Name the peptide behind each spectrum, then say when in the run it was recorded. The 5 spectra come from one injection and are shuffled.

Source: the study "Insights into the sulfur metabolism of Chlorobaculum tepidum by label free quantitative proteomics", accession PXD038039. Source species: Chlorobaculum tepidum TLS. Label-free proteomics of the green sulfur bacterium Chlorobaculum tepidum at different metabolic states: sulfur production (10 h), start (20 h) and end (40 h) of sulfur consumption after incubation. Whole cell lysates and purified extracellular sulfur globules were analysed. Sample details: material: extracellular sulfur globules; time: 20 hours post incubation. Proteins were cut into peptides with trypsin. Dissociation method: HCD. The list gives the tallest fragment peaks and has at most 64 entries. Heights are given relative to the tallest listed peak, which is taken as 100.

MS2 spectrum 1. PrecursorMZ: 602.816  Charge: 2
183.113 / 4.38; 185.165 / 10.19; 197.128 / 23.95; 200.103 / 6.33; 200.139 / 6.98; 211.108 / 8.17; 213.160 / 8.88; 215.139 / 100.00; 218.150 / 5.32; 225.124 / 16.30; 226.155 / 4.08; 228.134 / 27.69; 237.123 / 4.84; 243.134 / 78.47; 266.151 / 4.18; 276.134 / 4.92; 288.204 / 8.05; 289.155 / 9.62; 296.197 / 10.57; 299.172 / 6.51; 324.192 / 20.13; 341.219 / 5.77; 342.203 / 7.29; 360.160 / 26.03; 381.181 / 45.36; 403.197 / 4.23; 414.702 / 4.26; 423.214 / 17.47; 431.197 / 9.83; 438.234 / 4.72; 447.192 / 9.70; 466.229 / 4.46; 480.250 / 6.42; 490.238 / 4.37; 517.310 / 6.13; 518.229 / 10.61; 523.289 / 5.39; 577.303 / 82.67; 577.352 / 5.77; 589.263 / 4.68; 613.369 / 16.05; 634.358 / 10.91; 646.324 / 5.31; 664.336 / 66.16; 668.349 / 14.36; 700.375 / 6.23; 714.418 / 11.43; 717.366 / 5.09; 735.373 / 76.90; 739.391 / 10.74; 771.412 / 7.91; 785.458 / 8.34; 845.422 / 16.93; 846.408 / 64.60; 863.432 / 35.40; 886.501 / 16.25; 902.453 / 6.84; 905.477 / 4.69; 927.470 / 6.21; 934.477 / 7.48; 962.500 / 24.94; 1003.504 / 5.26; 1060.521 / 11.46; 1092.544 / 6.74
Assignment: ELVQASPVM(+31.99)AK - 0.90
Assigned peaks:
183.113 / 4.38 [n/a]; 185.165 / 10.19 [internal LV-28]; 197.128 / 23.95 [internal PV]; 200.103 / 6.33 [internal QA]; 200.139 / 6.98 [y2-18]; 211.108 / 8.17 [n/a]; 213.160 / 8.88 [internal LV]; 215.139 / 100.00 [a2]; 218.150 / 5.32 [y2]; 225.124 / 16.30 [b2-18]; 226.155 / 4.08 [n/a]; 228.134 / 27.69 [internal VQ]; 237.123 / 4.84 [n/a]; 243.134 / 78.47 [b2]; 266.151 / 4.18 [n/a]; 276.134 / 4.92 [n/a]; 288.204 / 8.05 [n/a]; 289.155 / 9.62 [y5^2]; 296.197 / 10.57 [n/a]; 299.172 / 6.51 [internal VQA]; 324.192 / 20.13 [b3-18]; 341.219 / 5.77 [internal LVQ]; 342.203 / 7.29 [b3]; 360.160 / 26.03 [internal PVM(+31.99)]; 381.181 / 45.36 [y3]; 403.197 / 4.23 [n/a]; 414.702 / 4.26 [n/a]; 423.214 / 17.47 [y8-18^2]; 431.197 / 9.83 [internal PVM(+31.99)A]; 438.234 / 4.72 [n/a]; 447.192 / 9.70 [internal SPVM(+31.99)]; 466.229 / 4.46 [n/a]; 480.250 / 6.42 [y4]; 490.238 / 4.37 [n/a]; 517.310 / 6.13 [n/a]; 518.229 / 10.61 [n/a]; 523.289 / 5.39 [b5-18]; 577.303 / 82.67 [y5]; 577.352 / 5.77 [n/a]; 589.263 / 4.68 [n/a]; 613.369 / 16.05 [n/a]; 634.358 / 10.91 [n/a]; 646.324 / 5.31 [y6-18]; 664.336 / 66.16 [y6]; 668.349 / 14.36 [n/a]; 700.375 / 6.23 [n/a]; 714.418 / 11.43 [n/a]; 717.366 / 5.09 [y7-18]; 735.373 / 76.90 [y7]; 739.391 / 10.74 [n/a]; 771.412 / 7.91 [n/a]; 785.458 / 8.34 [n/a]; 845.422 / 16.93 [y8-18]; 846.408 / 64.60 [y8-17]; 863.432 / 35.40 [y8]; 886.501 / 16.25 [n/a]; 902.453 / 6.84 [n/a]; 905.477 / 4.69 [n/a]; 927.470 / 6.21 [n/a]; 934.477 / 7.48 [n/a]; 962.500 / 24.94 [y9]; 1003.504 / 5.26 [n/a]; 1060.521 / 11.46 [n/a]; 1092.544 / 6.74 [n/a]
Elution time: 31.4 minutes

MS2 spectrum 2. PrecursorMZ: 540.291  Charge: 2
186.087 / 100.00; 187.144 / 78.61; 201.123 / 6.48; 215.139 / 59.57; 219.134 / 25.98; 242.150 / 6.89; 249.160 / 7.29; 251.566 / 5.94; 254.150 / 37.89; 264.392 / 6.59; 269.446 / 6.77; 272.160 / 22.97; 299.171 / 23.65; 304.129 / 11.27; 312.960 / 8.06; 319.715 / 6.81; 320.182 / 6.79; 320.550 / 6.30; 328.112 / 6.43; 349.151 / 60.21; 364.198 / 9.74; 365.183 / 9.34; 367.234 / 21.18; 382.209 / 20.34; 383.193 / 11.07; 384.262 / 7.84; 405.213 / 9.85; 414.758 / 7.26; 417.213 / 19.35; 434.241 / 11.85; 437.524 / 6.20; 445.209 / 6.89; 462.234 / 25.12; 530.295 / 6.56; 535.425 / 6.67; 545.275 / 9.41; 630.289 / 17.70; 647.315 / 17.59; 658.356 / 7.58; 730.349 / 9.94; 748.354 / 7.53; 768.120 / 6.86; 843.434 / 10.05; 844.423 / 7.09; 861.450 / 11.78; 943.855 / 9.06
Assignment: GQYLQGITIS - 0.99
Assigned peaks:
186.087 / 100.00 [b2]; 187.144 / 78.61 [n/a]; 201.123 / 6.48 [y2-18]; 215.139 / 59.57 [n/a]; 219.134 / 25.98 [y2]; 242.150 / 6.89 [n/a]; 249.160 / 7.29 [n/a]; 251.566 / 5.94 [n/a]; 254.150 / 37.89 [internal GIT-18]; 264.392 / 6.59 [n/a]; 269.446 / 6.77 [n/a]; 272.160 / 22.97 [internal GIT]; 299.171 / 23.65 [internal LQG]; 304.129 / 11.27 [n/a]; 312.960 / 8.06 [n/a]; 319.715 / 6.81 [n/a]; 320.182 / 6.79 [y3]; 320.550 / 6.30 [n/a]; 328.112 / 6.43 [n/a]; 349.151 / 60.21 [b3]; 364.198 / 9.74 [n/a]; 365.183 / 9.34 [n/a]; 367.234 / 21.18 [n/a]; 382.209 / 20.34 [n/a]; 383.193 / 11.07 [n/a]; 384.262 / 7.84 [n/a]; 405.213 / 9.85 [internal QYL]; 414.758 / 7.26 [n/a]; 417.213 / 19.35 [n/a]; 434.241 / 11.85 [a4]; 437.524 / 6.20 [n/a]; 445.209 / 6.89 [b4-17]; 462.234 / 25.12 [b4]; 530.295 / 6.56 [n/a]; 535.425 / 6.67 [n/a]; 545.275 / 9.41 [n/a]; 630.289 / 17.70 [b6-17]; 647.315 / 17.59 [b6]; 658.356 / 7.58 [n/a]; 730.349 / 9.94 [n/a]; 748.354 / 7.53 [n/a]; 768.120 / 6.86 [n/a]; 843.434 / 10.05 [b8-18]; 844.423 / 7.09 [b8-17]; 861.450 / 11.78 [b8]; 943.855 / 9.06 [n/a]
Elution time: 42.3 minutes

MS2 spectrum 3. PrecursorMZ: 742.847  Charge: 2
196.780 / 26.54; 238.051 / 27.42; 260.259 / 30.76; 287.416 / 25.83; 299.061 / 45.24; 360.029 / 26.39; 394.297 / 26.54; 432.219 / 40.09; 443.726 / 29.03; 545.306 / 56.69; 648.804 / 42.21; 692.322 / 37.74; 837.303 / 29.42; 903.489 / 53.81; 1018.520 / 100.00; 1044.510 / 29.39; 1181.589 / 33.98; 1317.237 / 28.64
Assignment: TSDYDTEKLQER - 0.99
Assigned peaks:
196.780 / 26.54 [n/a]; 238.051 / 27.42 [n/a]; 260.259 / 30.76 [n/a]; 287.416 / 25.83 [n/a]; 299.061 / 45.24 [n/a]; 360.029 / 26.39 [n/a]; 394.297 / 26.54 [n/a]; 432.219 / 40.09 [y3]; 443.726 / 29.03 [n/a]; 545.306 / 56.69 [y4]; 648.804 / 42.21 [y10^2]; 692.322 / 37.74 [y11^2]; 837.303 / 29.42 [n/a]; 903.489 / 53.81 [y7]; 1018.520 / 100.00 [y8]; 1044.510 / 29.39 [n/a]; 1181.589 / 33.98 [y9]; 1317.237 / 28.64 [n/a]
Elution time: 26.1 minutes

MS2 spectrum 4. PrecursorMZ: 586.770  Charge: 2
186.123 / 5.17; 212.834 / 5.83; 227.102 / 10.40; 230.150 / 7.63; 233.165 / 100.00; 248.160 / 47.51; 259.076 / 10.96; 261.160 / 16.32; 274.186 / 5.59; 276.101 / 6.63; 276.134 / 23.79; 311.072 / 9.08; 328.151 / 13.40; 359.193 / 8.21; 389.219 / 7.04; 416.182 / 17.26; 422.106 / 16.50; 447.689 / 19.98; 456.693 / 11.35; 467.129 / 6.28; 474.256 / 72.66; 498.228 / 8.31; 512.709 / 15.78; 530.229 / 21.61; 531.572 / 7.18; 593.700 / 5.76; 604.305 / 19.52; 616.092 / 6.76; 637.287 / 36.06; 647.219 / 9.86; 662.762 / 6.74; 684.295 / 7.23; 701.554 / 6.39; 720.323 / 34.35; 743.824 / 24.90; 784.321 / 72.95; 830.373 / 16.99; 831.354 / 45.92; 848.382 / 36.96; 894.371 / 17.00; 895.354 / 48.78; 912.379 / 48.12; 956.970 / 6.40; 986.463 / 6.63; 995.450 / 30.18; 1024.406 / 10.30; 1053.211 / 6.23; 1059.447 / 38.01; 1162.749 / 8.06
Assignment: IFQM(+15.99)M(+31.99)PETK - 0.90
Assigned peaks:
186.123 / 5.17 [n/a]; 212.834 / 5.83 [n/a]; 227.102 / 10.40 [internal PE]; 230.150 / 7.63 [y2-18]; 233.165 / 100.00 [a2]; 248.160 / 47.51 [y2]; 259.076 / 10.96 [n/a]; 261.160 / 16.32 [b2]; 274.186 / 5.59 [n/a]; 276.101 / 6.63 [internal QM(+15.99)]; 276.134 / 23.79 [internal FQ]; 311.072 / 9.08 [internal M(+15.99)M(+31.99)]; 328.151 / 13.40 [internal PET]; 359.193 / 8.21 [y3-18]; 389.219 / 7.04 [b3]; 416.182 / 17.26 [n/a]; 422.106 / 16.50 [n/a]; 447.689 / 19.98 [y7-18^2]; 456.693 / 11.35 [y7^2]; 467.129 / 6.28 [n/a]; 474.256 / 72.66 [y4]; 498.228 / 8.31 [y8-64^2]; 512.709 / 15.78 [n/a]; 530.229 / 21.61 [y8^2]; 531.572 / 7.18 [n/a]; 593.700 / 5.76 [n/a]; 604.305 / 19.52 [n/a]; 616.092 / 6.76 [n/a]; 637.287 / 36.06 [y5]; 647.219 / 9.86 [n/a]; 662.762 / 6.74 [n/a]; 684.295 / 7.23 [n/a]; 701.554 / 6.39 [n/a]; 720.323 / 34.35 [y6-64]; 743.824 / 24.90 [n/a]; 784.321 / 72.95 [y6]; 830.373 / 16.99 [n/a]; 831.354 / 45.92 [n/a]; 848.382 / 36.96 [y7-64]; 894.371 / 17.00 [y7-18]; 895.354 / 48.78 [y7-17]; 912.379 / 48.12 [y7]; 956.970 / 6.40 [n/a]; 986.463 / 6.63 [n/a]; 995.450 / 30.18 [y8-64]; 1024.406 / 10.30 [n/a]; 1053.211 / 6.23 [n/a]; 1059.447 / 38.01 [y8]; 1162.749 / 8.06 [n/a]
Elution time: 28.5 minutes

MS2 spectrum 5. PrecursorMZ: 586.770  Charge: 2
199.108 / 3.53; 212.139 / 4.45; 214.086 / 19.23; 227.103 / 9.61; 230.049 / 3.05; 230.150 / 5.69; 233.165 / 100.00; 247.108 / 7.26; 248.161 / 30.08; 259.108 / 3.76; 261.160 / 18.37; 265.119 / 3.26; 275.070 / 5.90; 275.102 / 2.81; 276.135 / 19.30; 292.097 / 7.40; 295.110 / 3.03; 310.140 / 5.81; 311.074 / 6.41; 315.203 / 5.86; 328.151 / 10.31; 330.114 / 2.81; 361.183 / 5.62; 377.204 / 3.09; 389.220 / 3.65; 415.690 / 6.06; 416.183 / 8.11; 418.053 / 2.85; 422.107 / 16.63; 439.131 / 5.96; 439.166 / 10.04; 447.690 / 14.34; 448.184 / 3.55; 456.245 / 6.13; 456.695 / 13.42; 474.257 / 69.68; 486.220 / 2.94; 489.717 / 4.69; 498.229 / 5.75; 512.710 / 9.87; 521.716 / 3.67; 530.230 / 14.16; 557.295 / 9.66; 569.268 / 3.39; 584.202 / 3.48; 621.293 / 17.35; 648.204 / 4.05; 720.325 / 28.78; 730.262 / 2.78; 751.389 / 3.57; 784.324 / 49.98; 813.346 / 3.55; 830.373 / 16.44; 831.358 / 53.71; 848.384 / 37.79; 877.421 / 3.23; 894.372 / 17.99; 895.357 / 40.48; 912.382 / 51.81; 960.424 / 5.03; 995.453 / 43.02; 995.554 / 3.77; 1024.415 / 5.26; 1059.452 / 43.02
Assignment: IFQM(+31.99)M(+15.99)PETK - 0.90
Assigned peaks:
199.108 / 3.53 [internal PE-28]; 212.139 / 4.45 [n/a]; 214.086 / 19.23 [n/a]; 227.103 / 9.61 [internal PE]; 230.049 / 3.05 [n/a]; 230.150 / 5.69 [y2-18]; 233.165 / 100.00 [a2]; 247.108 / 7.26 [n/a]; 248.161 / 30.08 [y2]; 259.108 / 3.76 [n/a]; 261.160 / 18.37 [b2]; 265.119 / 3.26 [n/a]; 275.070 / 5.90 [n/a]; 275.102 / 2.81 [n/a]; 276.135 / 19.30 [internal FQ]; 292.097 / 7.40 [internal QM(+31.99)]; 295.110 / 3.03 [n/a]; 310.140 / 5.81 [internal PET-18]; 311.074 / 6.41 [internal M(+31.99)M(+15.99)]; 315.203 / 5.86 [n/a]; 328.151 / 10.31 [internal PET]; 330.114 / 2.81 [n/a]; 361.183 / 5.62 [n/a]; 377.204 / 3.09 [y3]; 389.220 / 3.65 [b3]; 415.690 / 6.06 [n/a]; 416.183 / 8.11 [n/a]; 418.053 / 2.85 [n/a]; 422.107 / 16.63 [n/a]; 439.131 / 5.96 [internal QM(+31.99)M(+15.99)]; 439.166 / 10.04 [internal FQM(+31.99)]; 447.690 / 14.34 [y7-18^2]; 448.184 / 3.55 [y7-17^2]; 456.245 / 6.13 [y4-18]; 456.695 / 13.42 [y7^2]; 474.257 / 69.68 [y4]; 486.220 / 2.94 [n/a]; 489.717 / 4.69 [n/a]; 498.229 / 5.75 [y8-64^2]; 512.710 / 9.87 [n/a]; 521.716 / 3.67 [y8-17^2]; 530.230 / 14.16 [y8^2]; 557.295 / 9.66 [y5-64]; 569.268 / 3.39 [n/a]; 584.202 / 3.48 [n/a]; 621.293 / 17.35 [y5]; 648.204 / 4.05 [n/a]; 720.325 / 28.78 [y6-64]; 730.262 / 2.78 [n/a]; 751.389 / 3.57 [n/a]; 784.324 / 49.98 [y6]; 813.346 / 3.55 [n/a]; 830.373 / 16.44 [n/a]; 831.358 / 53.71 [n/a]; 848.384 / 37.79 [y7-64]; 877.421 / 3.23 [n/a]; 894.372 / 17.99 [y7-18]; 895.357 / 40.48 [y7-17]; 912.382 / 51.81 [y7]; 960.424 / 5.03 [n/a]; 995.453 / 43.02 [y8-64]; 995.554 / 3.77 [n/a]; 1024.415 / 5.26 [n/a]; 1059.452 / 43.02 [y8]
Elution time: 29.0 minutes